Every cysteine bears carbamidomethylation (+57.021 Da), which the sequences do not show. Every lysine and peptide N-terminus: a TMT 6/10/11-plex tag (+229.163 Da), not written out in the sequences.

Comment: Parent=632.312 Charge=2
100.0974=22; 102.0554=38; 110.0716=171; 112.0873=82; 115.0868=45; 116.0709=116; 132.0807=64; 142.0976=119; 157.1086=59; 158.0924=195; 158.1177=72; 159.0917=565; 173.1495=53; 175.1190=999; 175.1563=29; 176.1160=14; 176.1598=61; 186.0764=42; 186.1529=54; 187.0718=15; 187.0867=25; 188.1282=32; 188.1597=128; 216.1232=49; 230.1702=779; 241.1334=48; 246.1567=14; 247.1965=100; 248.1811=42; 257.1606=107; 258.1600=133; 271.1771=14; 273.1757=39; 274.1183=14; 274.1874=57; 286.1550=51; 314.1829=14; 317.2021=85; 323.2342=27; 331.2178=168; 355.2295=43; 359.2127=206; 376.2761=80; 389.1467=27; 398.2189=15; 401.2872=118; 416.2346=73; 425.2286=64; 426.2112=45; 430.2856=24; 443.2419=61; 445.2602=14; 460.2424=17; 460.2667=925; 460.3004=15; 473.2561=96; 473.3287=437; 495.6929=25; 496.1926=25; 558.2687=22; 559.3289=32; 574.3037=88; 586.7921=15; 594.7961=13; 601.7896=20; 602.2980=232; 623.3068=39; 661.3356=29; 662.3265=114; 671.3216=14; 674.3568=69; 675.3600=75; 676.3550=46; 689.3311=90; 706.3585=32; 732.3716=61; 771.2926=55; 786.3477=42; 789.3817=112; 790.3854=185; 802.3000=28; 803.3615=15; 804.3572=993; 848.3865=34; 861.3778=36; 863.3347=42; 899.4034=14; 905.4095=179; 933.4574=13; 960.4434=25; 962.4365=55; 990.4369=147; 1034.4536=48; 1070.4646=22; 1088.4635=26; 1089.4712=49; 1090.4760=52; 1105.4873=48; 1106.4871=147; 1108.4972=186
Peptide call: EGGESDWVR
Confidence: 0.99
Monoisotopic mass: 1262.6094 Da
From protein: Titin (Ttn, A2ASS6)
Protein positions: 19969-19977
Organism: Mus musculus
Order not fixed by the main ion series: none
Assignments:
175.1190: y1 +R
274.1874: y2 +V
460.2667: y3 +W
662.3265: y5 +SD
848.3865: y7 +GE
905.4095: y8 +G
359.2127: b1 +E
416.2346: b2 +G
473.2561: b3 +G
602.2980: b4 +E
689.3311: b5 +S
804.3572: b6 +D
990.4369: b7 +W
157.1086: y1-H2O
158.0924: y1-NH3
257.1606: y2-NH3
443.2419: y3-NH3
558.2687: y4-NH3
671.3216: b5-H2O
786.3477: b6-H2O
331.2178: a1
445.2602: a3
574.3037: a4
661.3356: a5
962.4365: a7
623.3068: precursor-H2O(2+)
187.0718: internal GE
258.1600: internal WV-CO
286.1550: internal WV
389.1467: internal SDW
102.0554: immonium E
112.0873: immonium R-NH3
159.0917: immonium W
230.1702: cleaved tag

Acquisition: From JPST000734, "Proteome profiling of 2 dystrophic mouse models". Taxon: Mus musculus. Sample conditions: strain: C57BL/6 background; material: tibialis anterior muscle; health: mixed: healthy and Duchenne muscular dystrophy models; time: 16 weeks of age; multiplexed genotypes: wild type, mdx, mdx52 (3 mice each); fraction: IEF fraction 21. Proteolysis: trypsin. Mass spectrometer Q Exactive, fragmentation HCD.